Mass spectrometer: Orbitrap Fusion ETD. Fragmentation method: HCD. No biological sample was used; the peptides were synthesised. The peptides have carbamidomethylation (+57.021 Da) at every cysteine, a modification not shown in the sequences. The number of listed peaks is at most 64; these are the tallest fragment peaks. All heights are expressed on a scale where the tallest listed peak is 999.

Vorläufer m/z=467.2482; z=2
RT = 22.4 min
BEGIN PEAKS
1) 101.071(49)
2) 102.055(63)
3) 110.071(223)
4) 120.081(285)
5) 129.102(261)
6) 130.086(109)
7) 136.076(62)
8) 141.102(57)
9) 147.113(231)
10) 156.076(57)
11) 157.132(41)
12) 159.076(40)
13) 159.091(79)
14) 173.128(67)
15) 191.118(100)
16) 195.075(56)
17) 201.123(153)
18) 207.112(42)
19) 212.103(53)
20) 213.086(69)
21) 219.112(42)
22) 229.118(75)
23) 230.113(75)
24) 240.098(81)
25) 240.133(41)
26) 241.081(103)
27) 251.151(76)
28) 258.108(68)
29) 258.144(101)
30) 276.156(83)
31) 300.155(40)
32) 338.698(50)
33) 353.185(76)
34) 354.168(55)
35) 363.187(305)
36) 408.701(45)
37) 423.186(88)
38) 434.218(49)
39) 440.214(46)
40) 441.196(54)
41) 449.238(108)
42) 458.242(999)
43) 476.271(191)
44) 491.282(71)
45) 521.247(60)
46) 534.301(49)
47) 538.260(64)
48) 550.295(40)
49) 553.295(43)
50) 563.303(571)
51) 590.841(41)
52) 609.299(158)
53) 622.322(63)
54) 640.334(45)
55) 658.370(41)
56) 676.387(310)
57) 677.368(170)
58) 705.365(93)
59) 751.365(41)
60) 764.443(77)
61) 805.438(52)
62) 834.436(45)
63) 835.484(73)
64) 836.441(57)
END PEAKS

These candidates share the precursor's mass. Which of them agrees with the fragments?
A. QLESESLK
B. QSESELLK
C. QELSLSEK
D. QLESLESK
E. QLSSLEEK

(C)

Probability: 99%
Marked peaks:
ion	m/z
y1	147.113
y2	276.156
y3	363.187
y4	476.271
y5	563.303
y6	676.387
y6++	338.698
b2	258.108
y1-H2O	129.102
y1-NH3	130.086
y2-H2O	258.144
b2-H2O	240.098
b2-NH3	241.081
b3-H2O	353.185
b3-NH3	354.168
b4-H2O	440.214
b4-NH3	441.196
b5-H2O	553.295
b6-H2O	640.334
a1	101.071
a2	230.113
internal LS-CO	173.128
internal LS	201.123
immonium E	102.055